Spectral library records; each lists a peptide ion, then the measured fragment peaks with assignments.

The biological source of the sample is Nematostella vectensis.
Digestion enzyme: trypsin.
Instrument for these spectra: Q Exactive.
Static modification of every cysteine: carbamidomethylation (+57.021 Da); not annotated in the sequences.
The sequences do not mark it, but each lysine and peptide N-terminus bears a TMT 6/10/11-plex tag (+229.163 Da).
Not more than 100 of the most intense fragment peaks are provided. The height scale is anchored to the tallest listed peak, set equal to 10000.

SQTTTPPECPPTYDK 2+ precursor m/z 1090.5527
```
[100.103, 196]
[138.054, 1151]
[140.047, 3696]
[144.065, 479]
[150.055, 418]
[158.136, 201]
[164.047, 616]
[168.065, 1171]
[175.156, 230]
[176.159, 874]
[182.057, 449]
[186.076, 1086]
[188.159, 470]
[200.139, 258]
[204.086, 1985]
[212.102, 219]
[227.102, 221] int PE
[229.166, 204]
[230.169, 6143] intact tag
[248.180, 194]
[266.078, 657]
[284.088, 721]
[289.094, 466]
[289.206, 484] a1
[296.160, 222] int TPP
[307.104, 1898]
[317.201, 1373] b1
[324.154, 570] int PPE
[325.115, 2214]
[375.272, 243]
[376.274, 6543] y1
[387.133, 247] int PEC
[393.176, 298]
[417.265, 413] a2
[427.250, 283] b2-H2O
[445.260, 2303] b2
[446.144, 212]
[456.190, 364] int CPPT
[469.157, 276]
[473.256, 215]
[473.293, 206] y2-H2O
[473.326, 1338]
[475.261, 617]
[484.185, 1050] int PPEC
[487.168, 310]
[491.301, 850] y2
[502.281, 367]
[518.312, 887] a3
[546.307, 1750] b3
[555.277, 196] y7++
[574.248, 722] int PPTYD
[587.369, 206]
[590.184, 205]
[592.259, 195]
[603.326, 717]
[619.358, 988] a4
[629.345, 663] b4-H2O
[647.353, 3953] b4
[649.220, 201]
[654.365, 955] y3
[668.324, 307] y9++
[676.381, 327]
[684.422, 291]
[686.366, 460]
[704.370, 2036]
[720.405, 1965] a5
[730.389, 2325] b5-H2O
[748.401, 7129] b5
[755.414, 312] y4
[781.474, 1576]
[792.389, 523]
[801.427, 206]
[827.441, 241] b6-H2O
[852.463, 1393] y5
[931.501, 404] y6-H2O
[949.516, 6162] y6
[1043.549, 263] a8
[1057.427, 1481]
[1059.530, 237]
[1068.534, 768]
[1071.548, 878] b8
[1075.431, 205]
[1092.512, 201] y7-NH3
[1109.546, 1493] y7
[1140.567, 254]
[1203.575, 378] a9
[1220.570, 315] y8-H2O
[1231.577, 1147] b9
[1238.581, 553] y8
[1275.566, 643]
[1335.639, 1617] y9
[1414.679, 398] y10-H2O
[1432.692, 10000] y10
[1533.739, 580] y11
[1634.772, 355]
[1804.816, 259] b14
[2004.925, 208]
[2021.950, 199]
[2022.969, 616]
[2162.084, 935]
```
Probability: 99%

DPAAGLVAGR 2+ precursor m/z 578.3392
```
[100.051, 135]
[110.071, 968]
[112.087, 495] imm(R-NH3)
[115.087, 279]
[116.071, 315]
[120.081, 197]
[136.076, 233]
[141.102, 171] int PA-CO
[155.092, 172]
[157.108, 100] y1-H2O
[158.092, 896] y1-NH3
[169.096, 178] int PA
[171.112, 121] int GL
[175.118, 1567] y1
[176.159, 467]
[185.091, 116]
[188.159, 410]
[215.113, 502] y2-NH3
[230.170, 2042] intact tag
[232.140, 248] y2
[240.133, 134] int PAA
[242.149, 109] int AGL
[248.180, 281]
[273.211, 1586]
[286.150, 696] y3-NH3
[292.666, 172]
[297.155, 235] int PAAG
[303.177, 313] y3
[321.175, 182]
[341.218, 135] int AGLV
[345.196, 5283] b1
[376.275, 594]
[377.717, 164]
[382.244, 218]
[384.092, 129]
[385.218, 131] y4-NH3
[402.245, 220] y4
[406.242, 118] y9++
[410.239, 486] int PAAGL
[427.252, 130]
[442.249, 156] b2
[473.328, 229]
[481.312, 150]
[485.290, 153] a3
[509.307, 300] int PAAGLV
[513.287, 372] b3
[556.328, 110] a4
[569.331, 319] precursor-H2O++
[572.350, 403] y6
[580.345, 157]
[584.322, 372] b4
[641.344, 1918] b5
[643.386, 498] y7
[714.424, 389] y8
[726.432, 441] a6
[754.427, 1998] b6
[793.465, 234]
[811.476, 10000] y9
[825.500, 124] a7
[853.497, 710] b7
[924.535, 364] b8
[926.503, 373]
[980.513, 118]
[981.544, 190]
[997.541, 637]
[998.537, 2023]
```
Probability: 99%

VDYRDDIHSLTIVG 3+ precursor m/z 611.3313
```
[102.055, 306]
[110.071, 4282] imm(H)
[112.087, 395] imm(R-NH3)
[115.086, 247]
[120.081, 1189]
[125.107, 375]
[136.075, 940] imm(Y)
[155.117, 317]
[156.076, 310]
[157.101, 299]
[158.135, 332]
[159.076, 206]
[173.128, 685]
[175.106, 1648] y2
[175.117, 812]
[176.159, 317]
[185.164, 493] int IV-CO
[187.143, 883] int LT-CO
[199.128, 502]
[202.106, 244]
[213.159, 338] int IV
[215.138, 622] int LT
[216.097, 415]
[230.169, 1497] intact tag
[247.195, 315]
[251.149, 455] int IH
[252.122, 2419]
[260.142, 195]
[284.159, 760]
[285.130, 213]
[297.692, 303]
[300.177, 234]
[301.241, 216] a1
[329.238, 304] b1
[344.210, 290]
[355.068, 300]
[376.275, 720]
[386.688, 592]
[400.686, 1433]
[405.881, 407]
[412.154, 644]
[421.218, 296]
[421.692, 386]
[434.892, 740]
[435.197, 1321] int DYR
[439.731, 309] b5++
[443.259, 342]
[444.264, 7153] b2
[466.583, 670]
[472.585, 676]
[473.121, 444]
[475.914, 516]
[477.741, 472]
[486.745, 353]
[491.279, 225]
[491.738, 378]
[500.264, 228]
[503.592, 449]
[529.257, 268]
[537.273, 285]
[548.267, 204]
[550.220, 546] int DYRD
[553.287, 231]
[555.742, 210]
[585.752, 226]
[593.342, 331]
[613.307, 257] b8-H2O++
[621.814, 224]
[631.319, 239]
[643.322, 216]
[646.362, 210]
[650.824, 583]
[656.323, 276]
[663.306, 354]
[665.335, 260]
[679.323, 232]
[699.367, 377]
[722.371, 1550] b10++
[763.387, 356]
[800.361, 374]
[829.434, 283] b12++
[887.388, 1605]
[993.480, 4626] b6
[1065.503, 661]
[1083.516, 2756]
[1100.535, 215]
[1106.563, 2976] b7
[1215.631, 1322] a8
[1243.621, 4651] b8
[1312.644, 4756] b9-H2O
[1317.516, 204]
[1330.655, 4221] b9
[1369.635, 202]
[1415.738, 668]
[1425.728, 826] b10-H2O
[1500.763, 1461]
[1508.762, 227]
[1516.783, 742] a11
[1526.773, 10000] b11-H2O
[1544.779, 1323] b11
```
Probability: 99%

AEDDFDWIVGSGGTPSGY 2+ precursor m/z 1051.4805
```
[110.071, 183]
[115.086, 212]
[120.081, 235] imm(F)
[136.075, 808] imm(Y)
[140.047, 237]
[145.060, 334] int GS
[153.102, 280]
[157.097, 2886] int VG
[159.076, 316] int GT
[159.091, 2800] imm(W)
[161.911, 170]
[167.081, 388] int PS-H2O
[169.098, 179]
[175.118, 248]
[181.096, 368] int TP-H2O
[182.081, 2474] y1
[185.091, 4824] int PS
[185.164, 195]
[193.096, 271]
[199.107, 343] int TP
[216.097, 541] int GGT
[221.359, 172]
[224.102, 1321] int PSG-H2O
[230.169, 1460] intact tag
[230.780, 182]
[238.118, 374]
[239.102, 1127] y2
[242.113, 1615] int PSG
[248.787, 184]
[254.638, 182]
[267.144, 280]
[273.212, 282] a1
[274.186, 293]
[274.364, 176]
[281.179, 173]
[285.118, 202]
[292.126, 219]
[301.206, 862] b1
[303.128, 224] int SGGT
[307.104, 221]
[314.145, 197]
[314.428, 194]
[321.267, 177]
[324.128, 396]
[326.133, 1656] y3
[336.118, 862]
[341.741, 190]
[342.140, 737]
[345.944, 186]
[358.169, 178]
[360.150, 500]
[376.274, 372]
[377.181, 508]
[382.170, 186]
[405.177, 875] y4-H2O
[413.213, 293]
[421.180, 239]
[423.186, 8486] y4
[430.248, 724] b2
[433.294, 201]
[439.193, 524]
[441.208, 335]
[447.274, 239]
[468.582, 183]
[489.866, 198]
[506.224, 253] y5-H2O
[508.212, 235]
[524.231, 445] y5
[526.223, 343]
[545.275, 2079] b3
[555.241, 270]
[621.266, 199]
[660.301, 3359] b4
[779.380, 286] a5
[807.369, 1051] b5
[824.395, 277]
[851.414, 225]
[900.457, 227]
[904.380, 493] b6-H2O
[922.395, 10000] b6
[923.310, 320]
[979.404, 229]
[1080.480, 1276] a7
[1108.475, 4006] b7
[1176.556, 224]
[1190.629, 223]
[1193.556, 342] a8
[1194.560, 776]
[1195.378, 220]
[1204.534, 302]
[1221.560, 2244] b8
[1222.435, 236]
[1320.627, 939] b9
[1377.647, 232] b10
[1437.690, 257]
[1465.669, 335]
[1531.657, 251]
[1579.715, 365]
[1651.806, 224]
[2079.418, 324]
```
Probability: 99%

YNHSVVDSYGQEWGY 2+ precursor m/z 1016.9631
```
[101.071, 1190] imm(Q)
[110.071, 2118] imm(H)
[118.049, 1059]
[120.080, 578]
[122.036, 551]
[133.042, 1281]
[136.075, 2457] imm(Y)
[138.054, 1797]
[140.047, 10000]
[150.054, 955]
[159.091, 2588] imm(W)
[164.047, 1539]
[168.065, 2908]
[175.118, 1564]
[176.159, 1436]
[182.057, 1096]
[183.148, 997]
[186.075, 956]
[186.087, 1050]
[193.096, 579]
[198.087, 704]
[204.086, 1042]
[216.097, 643]
[229.081, 589]
[230.169, 7988] intact tag
[239.102, 656] y2
[243.108, 696]
[254.078, 546]
[258.089, 1072]
[258.108, 1013]
[261.053, 2301]
[266.077, 1552]
[284.088, 1554]
[289.093, 1426]
[298.101, 1044]
[298.117, 586]
[307.104, 3181]
[321.140, 691]
[325.114, 3787]
[326.145, 619]
[326.169, 1648]
[343.253, 657]
[345.195, 1000]
[351.198, 1068]
[355.193, 1277]
[357.180, 1135]
[366.186, 2169]
[369.209, 1478]
[376.274, 2825]
[387.132, 1116]
[406.715, 1541]
[408.154, 978]
[414.289, 718]
[415.719, 1434]
[438.199, 652]
[465.254, 950]
[473.327, 5781]
[481.170, 989]
[507.275, 893] b2
[513.252, 749]
[515.300, 846]
[522.767, 2288] b7++
[557.278, 2637] b8-H2O++
[558.343, 896]
[566.281, 1356] b8++
[575.368, 621]
[586.190, 2241]
[604.199, 1329]
[610.374, 550]
[616.338, 1312] a3
[624.811, 887]
[633.357, 1072]
[638.808, 801] b9-H2O++
[644.331, 1272] b3
[658.404, 1279]
[676.325, 621] b10++
[684.836, 782]
[685.366, 627]
[686.404, 2783]
[731.363, 2059] b4
[734.398, 717]
[740.353, 715] b11++
[741.877, 659]
[747.347, 556]
[812.416, 641] b5-H2O
[830.432, 1782] b5
[894.428, 809]
[908.789, 631]
[926.415, 672] b14++
[929.499, 1622] b6
[1008.519, 629]
[1011.556, 1304]
[1044.528, 1710] b7
[1113.539, 594] b8-H2O
[1170.580, 965]
[1314.631, 646]
[1331.734, 1731]
[1351.633, 666] b10
[1482.743, 668]
[1875.850, 1160]
```
Probability: 99%